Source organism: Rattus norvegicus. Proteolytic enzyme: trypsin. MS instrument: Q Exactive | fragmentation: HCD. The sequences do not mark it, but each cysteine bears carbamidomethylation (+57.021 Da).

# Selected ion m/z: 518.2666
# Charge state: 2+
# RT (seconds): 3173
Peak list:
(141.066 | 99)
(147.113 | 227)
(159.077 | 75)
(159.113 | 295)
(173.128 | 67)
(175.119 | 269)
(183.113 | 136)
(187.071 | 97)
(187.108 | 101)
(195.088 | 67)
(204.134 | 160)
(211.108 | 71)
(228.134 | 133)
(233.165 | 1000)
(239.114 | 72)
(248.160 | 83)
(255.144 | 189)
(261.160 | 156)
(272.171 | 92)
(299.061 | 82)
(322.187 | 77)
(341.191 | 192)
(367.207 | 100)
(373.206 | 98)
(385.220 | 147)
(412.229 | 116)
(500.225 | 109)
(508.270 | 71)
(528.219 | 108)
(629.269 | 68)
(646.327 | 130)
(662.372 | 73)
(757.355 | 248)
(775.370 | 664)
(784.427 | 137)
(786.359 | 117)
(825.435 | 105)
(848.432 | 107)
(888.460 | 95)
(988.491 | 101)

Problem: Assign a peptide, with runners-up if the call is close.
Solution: FIENFHTK (secure)

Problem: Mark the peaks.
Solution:
mz,ion
147.113,y1
233.165,a2
239.114,internal-HT
248.160,y2
261.160,b2
367.207,y3-18
385.220,y3
500.225,internal-NFHT
528.219,internal-ENFH
646.327,y5
757.355,y6-18
775.370,y6
888.460,y7

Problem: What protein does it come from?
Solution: Cytochrome P450 2C70 (Cyp2c70, P19225), residues 197 to 204 (shared; other genes: 1).

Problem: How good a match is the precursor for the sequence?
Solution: Using the theoretical m/z of 518.2665, one obtains an error of +0.1 ppm.

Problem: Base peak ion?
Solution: The peak at m/z 233.165 is assigned to a2, which represents the first 2 residues (FI), charge 1+, minus CO.

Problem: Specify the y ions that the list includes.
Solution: y1, y2, y3, y5, y6 and y7.